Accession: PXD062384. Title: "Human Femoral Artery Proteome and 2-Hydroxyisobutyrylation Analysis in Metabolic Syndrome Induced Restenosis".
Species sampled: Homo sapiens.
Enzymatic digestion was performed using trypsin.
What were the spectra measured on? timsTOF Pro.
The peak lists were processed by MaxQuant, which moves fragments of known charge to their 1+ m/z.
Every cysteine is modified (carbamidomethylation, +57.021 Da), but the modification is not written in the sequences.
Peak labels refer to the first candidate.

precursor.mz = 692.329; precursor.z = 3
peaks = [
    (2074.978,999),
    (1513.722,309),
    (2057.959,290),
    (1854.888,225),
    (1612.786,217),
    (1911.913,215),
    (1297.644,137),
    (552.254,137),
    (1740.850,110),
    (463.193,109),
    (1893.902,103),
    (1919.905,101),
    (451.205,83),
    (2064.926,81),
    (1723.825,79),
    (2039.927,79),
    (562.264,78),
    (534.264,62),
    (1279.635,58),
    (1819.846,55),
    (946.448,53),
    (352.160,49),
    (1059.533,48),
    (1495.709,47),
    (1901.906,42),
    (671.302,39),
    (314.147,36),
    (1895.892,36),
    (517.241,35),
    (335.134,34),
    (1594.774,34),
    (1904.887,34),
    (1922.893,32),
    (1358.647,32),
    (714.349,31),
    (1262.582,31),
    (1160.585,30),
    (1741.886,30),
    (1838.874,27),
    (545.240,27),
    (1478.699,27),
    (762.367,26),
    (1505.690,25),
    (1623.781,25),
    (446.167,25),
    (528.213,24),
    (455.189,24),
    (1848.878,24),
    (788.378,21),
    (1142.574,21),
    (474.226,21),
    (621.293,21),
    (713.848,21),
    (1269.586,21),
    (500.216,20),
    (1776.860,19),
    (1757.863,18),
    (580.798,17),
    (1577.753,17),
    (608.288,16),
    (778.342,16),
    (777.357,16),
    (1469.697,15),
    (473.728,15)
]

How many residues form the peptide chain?
19 residues in total.

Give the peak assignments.
y3 314.147
b3 335.134
b4-NH3 446.167
y4 451.205
int. SEHT 455.189
b4 463.193
y9^2 473.728
b9-NH3^2 500.216
b5-NH3 545.240
y5 552.254
b5 562.264
y11^2 580.798
y6-H2O 671.302
y13^2 713.848
y13^2 isotope 714.349
b14^2 762.367
b7 778.342
y7 788.378
y9 946.448
y10 1059.533
y11-H2O 1142.574
y11 1160.585
b12-H2O 1269.586
y12-H2O 1279.635
y12 1297.644
y14-H2O 1495.709
y14 1513.722
y15-H2O 1594.774
y15 1612.786
y16-NH3 1723.825
y16 1740.850
b17 1848.878
y17 1854.888
y18-H2O 1893.902
b18-H2O 1901.906
y18 1911.913
b18 1919.905
precursor 2074.978

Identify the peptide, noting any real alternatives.
YGNQVSEHTLGTVHTHSAH
Confidence: 0.99
Competing matches: none found

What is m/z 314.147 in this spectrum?
The signal at m/z 314.147 is annotated y3: the last 3 residues (SAH), charge 1+.

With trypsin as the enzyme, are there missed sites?
Count: 0.

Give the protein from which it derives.
Amine oxidase [copper-containing] 3 (AOC3, Q16853), residues 507 to 525.